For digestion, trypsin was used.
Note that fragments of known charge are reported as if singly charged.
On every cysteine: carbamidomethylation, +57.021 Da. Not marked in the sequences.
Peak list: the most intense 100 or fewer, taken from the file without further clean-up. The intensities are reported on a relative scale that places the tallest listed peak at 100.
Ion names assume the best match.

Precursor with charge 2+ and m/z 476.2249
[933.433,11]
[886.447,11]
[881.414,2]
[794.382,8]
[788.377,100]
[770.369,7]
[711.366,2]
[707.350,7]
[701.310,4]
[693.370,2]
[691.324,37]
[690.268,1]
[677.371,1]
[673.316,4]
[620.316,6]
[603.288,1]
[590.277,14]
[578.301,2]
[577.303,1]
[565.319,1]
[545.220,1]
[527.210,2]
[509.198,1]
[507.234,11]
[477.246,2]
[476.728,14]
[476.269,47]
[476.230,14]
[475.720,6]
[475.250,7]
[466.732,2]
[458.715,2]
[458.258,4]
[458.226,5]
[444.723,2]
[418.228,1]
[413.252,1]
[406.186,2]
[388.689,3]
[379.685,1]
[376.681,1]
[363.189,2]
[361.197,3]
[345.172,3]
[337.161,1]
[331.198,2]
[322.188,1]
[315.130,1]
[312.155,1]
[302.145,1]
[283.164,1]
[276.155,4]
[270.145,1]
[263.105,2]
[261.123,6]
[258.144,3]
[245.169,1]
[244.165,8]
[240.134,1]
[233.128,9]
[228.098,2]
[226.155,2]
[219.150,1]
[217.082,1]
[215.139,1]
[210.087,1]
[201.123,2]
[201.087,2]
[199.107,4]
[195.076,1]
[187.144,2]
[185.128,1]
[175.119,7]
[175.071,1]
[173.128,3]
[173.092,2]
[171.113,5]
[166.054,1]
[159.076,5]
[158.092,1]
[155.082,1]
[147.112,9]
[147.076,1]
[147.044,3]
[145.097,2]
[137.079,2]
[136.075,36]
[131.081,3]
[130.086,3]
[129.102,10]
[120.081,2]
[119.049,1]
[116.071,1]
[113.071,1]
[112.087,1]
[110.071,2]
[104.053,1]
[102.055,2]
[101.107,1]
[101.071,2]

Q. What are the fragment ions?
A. y1 +K at 147.112, y2 +P at 244.165, y3 +S at 331.198, y4 +S at 418.228, y6 +DG at 590.277, y7 +T at 691.324, y8 +P at 788.377, b2 +YP at 261.123, y1-H2O at 129.102, y1-NH3 at 130.086, y2-H2O at 226.155, y5-NH3 at 458.226, y7-H2O at 673.316, y7-H2O 2+ at 337.161, y8-H2O at 770.369, b7-H2O at 690.268, a2 at 233.128, int(SS-CO) at 147.076, int(PT-CO) at 171.113, int(SS) at 175.071, int(PT) at 199.107, int(TD) at 217.082, int(PTDGSS) at 545.220, immonium K at 101.107, immonium Y at 136.075, immonium Y isotope at 137.079, y2 isotope at 245.169

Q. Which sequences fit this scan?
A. YPTDGSSPK
Match confidence: very high
Alternative assignments: none found

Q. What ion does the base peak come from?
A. m/z 788.377 is identified as y8, representing the last 8 residues (PTDGSSPK), charge 1+.

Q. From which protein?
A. Fructose-1,6-bisphosphatase, cytosolic (LOC104222116, A0A1U7WBK6, Nicotiana sylvestris), residues 235 to 243; the same sequence is also encoded elsewhere (other genes: 2).

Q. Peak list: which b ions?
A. b2.

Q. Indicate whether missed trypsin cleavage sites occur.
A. None.